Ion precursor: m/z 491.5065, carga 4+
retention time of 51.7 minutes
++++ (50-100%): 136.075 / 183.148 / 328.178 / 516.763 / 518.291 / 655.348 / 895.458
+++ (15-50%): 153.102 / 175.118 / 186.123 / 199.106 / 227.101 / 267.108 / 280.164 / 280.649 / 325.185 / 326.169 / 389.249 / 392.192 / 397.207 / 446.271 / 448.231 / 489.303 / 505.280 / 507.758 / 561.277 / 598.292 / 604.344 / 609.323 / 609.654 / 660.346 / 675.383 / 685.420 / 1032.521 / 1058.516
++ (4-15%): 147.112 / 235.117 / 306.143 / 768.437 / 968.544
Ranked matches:
1. HPQRPSTLDYIHELTR | high, 99%
Modified residues: none
Elemental formula: C86H135N27O26
Theoretical neutral mass: 1962.0072 Da
Precursor mass error: -5.2 ppm
Intensity explained: 51%
Protein: Acetyl-coenzyme A carboxylase carboxyl transferase subunit alpha (accA, A0A0K2GBY5)
Protein positions: 64-79
Residues whose order the peaks leave open: Q3-D9, L14-T15
Labelled peaks:
m/z 175.118: y1 +R
m/z 389.249: y3 +LT
m/z 518.291: y4 +E
m/z 655.348: y5 +H
m/z 328.178: y5++
m/z 768.437: y6 +I
m/z 609.323: y15+++
m/z 235.117: b2 +HP
m/z 1032.521: b9
m/z 516.763: b9++
m/z 598.292: b10++ +Y
m/z 186.123: y3-H2O++
m/z 507.758: b9-H2O++
m/z 267.108: HE internal
m/z 136.075: imm(Y)
m/z 609.654: y15+++ isotope

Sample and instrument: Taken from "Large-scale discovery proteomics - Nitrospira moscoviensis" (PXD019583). Sample: Nitrospira moscoviensis. Sample details: run type: fraction series; strain: M-1; genome: NZ_CP011801.1; material: cells; medium: NOB mineral salts medium with nitrite; setting: membrane bioreactor, steady state; extract: soluble protein fraction, high pH reversed-phase fractionated; fraction: high pH fraction 6. Protein cleavage by trypsin. Note that the instrument was Q Exactive.